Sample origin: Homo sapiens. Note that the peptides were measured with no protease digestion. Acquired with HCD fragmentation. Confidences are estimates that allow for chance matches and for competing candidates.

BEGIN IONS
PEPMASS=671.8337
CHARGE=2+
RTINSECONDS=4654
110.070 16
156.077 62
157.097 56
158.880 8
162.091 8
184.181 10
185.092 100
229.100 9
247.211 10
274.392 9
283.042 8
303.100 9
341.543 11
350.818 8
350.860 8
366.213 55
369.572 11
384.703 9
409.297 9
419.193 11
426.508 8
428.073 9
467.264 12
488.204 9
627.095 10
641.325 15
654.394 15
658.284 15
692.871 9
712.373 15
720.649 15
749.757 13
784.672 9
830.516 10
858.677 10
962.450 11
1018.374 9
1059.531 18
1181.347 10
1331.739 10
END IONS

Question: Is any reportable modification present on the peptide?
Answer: No, none.

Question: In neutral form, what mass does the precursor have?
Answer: Taking the proton mass 1.00728 off the m/z and then multiplying by 2 gives 1341.653 Da.

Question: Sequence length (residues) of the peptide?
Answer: 13 residues long.

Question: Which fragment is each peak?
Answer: 185.092 b2; 156.077 y1; 157.097 a2; 366.213 y3; 1059.531 y10; 110.070 H immonium; 641.325 y6; 712.373 y7; 467.264 y4; 962.450 y9; 419.193 int(PSYA)

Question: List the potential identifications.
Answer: SPVPSYASSTPLH (very high)

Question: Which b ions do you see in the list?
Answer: b2.

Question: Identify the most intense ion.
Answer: m/z 185.092, ion b2, the first 2 residues (SP), charge 1+.

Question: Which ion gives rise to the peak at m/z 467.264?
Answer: m/z 467.264 = y4; the last 4 residues (TPLH), charge 1+.